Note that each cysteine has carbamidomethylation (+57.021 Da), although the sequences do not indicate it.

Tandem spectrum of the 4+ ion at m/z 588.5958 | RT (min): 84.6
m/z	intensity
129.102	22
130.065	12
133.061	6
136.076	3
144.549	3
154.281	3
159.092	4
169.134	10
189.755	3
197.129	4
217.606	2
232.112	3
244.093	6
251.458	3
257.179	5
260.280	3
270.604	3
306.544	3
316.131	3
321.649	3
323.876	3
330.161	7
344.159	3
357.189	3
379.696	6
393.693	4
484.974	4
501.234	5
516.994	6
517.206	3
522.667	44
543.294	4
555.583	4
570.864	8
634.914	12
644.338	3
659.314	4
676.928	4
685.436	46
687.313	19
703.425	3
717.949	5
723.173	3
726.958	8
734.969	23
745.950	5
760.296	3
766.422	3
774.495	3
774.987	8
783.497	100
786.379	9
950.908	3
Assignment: DQKEWVPVTKLGRLVREGKI - very likely, 90%
PTMs: none
Chemical formula: C106H179N31O29
Theoretical neutral mass: 2350.3485 Da
Share of listed intensity explained: 69%
Protein match: Small ribosomal subunit protein uS5 (LOC113507345, A0A7E5WYR8)
Protein positions: 46-65
Order not shown by the fragments: D1-Q2, K3-E4, L11-I20
Explained peaks: 159.09 is imm W, 169.13 is int VP-CO, 197.13 is int VP, 244.09 is b2, 316.13 is int EW, 344.16 is b5(2+), 393.69 is b6(2+), 501.23 is b4, 522.67 is y14(3+), 543.29 is int KEWV, 570.86 is y10(2+), 634.91 is y11(2+), 659.31 is a5, 676.93 is y12-NH3(2+), 685.44 is y12(2+), 687.31 is b5, 703.43 is y18(3+), 734.97 is y13(2+), 774.50 is y14-H2O(2+), 774.99 is y14-NH3(2+), 783.50 is y14(2+), 786.38 is b6

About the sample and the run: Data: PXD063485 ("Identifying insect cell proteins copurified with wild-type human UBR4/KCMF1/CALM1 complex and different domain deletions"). Species sampled: Trichoplusia ni. Sample details: strain: High Five cells; material: purified recombinant human UBR4/KCMF1/CALM1 complex with copurified insect proteins; extract: HisTrap affinity and size-exclusion purification. The digesting enzyme was Asp-N. Instrument: Orbitrap Exploris 480 (fragmentation by HCD).